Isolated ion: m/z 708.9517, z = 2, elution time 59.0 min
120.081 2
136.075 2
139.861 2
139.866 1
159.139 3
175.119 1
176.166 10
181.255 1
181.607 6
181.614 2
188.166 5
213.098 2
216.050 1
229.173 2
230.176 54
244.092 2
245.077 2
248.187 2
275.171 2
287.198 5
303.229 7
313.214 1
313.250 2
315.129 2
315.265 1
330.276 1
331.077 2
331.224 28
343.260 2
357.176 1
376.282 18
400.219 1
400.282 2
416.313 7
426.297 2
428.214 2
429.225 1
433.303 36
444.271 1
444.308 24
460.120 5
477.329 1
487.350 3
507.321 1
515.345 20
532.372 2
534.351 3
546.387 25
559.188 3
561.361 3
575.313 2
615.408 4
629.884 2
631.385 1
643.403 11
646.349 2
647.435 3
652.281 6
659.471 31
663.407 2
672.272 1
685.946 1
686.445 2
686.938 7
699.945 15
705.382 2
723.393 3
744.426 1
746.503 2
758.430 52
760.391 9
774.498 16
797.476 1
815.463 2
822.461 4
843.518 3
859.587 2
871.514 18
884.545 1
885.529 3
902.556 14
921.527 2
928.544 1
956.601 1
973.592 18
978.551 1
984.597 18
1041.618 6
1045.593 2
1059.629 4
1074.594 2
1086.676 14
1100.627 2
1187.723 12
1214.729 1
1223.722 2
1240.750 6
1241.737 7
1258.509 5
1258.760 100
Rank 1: (tmt)-TLAQDILGK(tmt), probability 0.99
Modified residues: a TMT 6/10/11-plex tag on the N-terminus and a TMT 6/10/11-plex tag on K9 | Formula: C58[13C]8H115N13[15N]2O18 | Calculated monoisotopic mass: 1415.8754 Da | Precursor error: +9.5 ppm | Backbone bonds with an ion: 8 of 8 | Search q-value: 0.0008 | Protein match: Lysine--tRNA ligase (lysS, Q8XD57) | Order not fixed by the main ion series: none
Ions assigned: 758.430 is b5; 433.303 is y2; 659.471 is y4; 331.224 is b1; 546.387 is y3; 444.308 is b2; 515.345 is b3; 871.514 is b6; 973.592 is y7; 984.597 is b7; 376.282 is y1; 774.498 is y5; 699.945 is parent-18^2+; 1086.676 is y8; 902.556 is y6; 643.403 is b4; 303.229 is a1; 416.313 is a2; 1041.618 is b8; 615.408 is a4; 885.529 is y6-17; 487.350 is a3; 843.518 is a6; 426.297 is b2-18; 428.214 is internal LAQD; 244.092 is internal QD; 315.129 is internal AQD; 956.601 is a7; 884.545 is y6-18

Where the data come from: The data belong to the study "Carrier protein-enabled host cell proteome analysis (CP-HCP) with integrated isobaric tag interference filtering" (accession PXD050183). The sample comes from Escherichia coli. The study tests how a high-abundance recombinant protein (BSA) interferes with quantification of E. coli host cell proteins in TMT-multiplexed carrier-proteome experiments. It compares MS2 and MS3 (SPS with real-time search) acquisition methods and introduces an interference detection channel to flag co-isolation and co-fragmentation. Peptides were produced with trypsin as the protease. Fragment spectra were generated by HCD and measured on Orbitrap Fusion.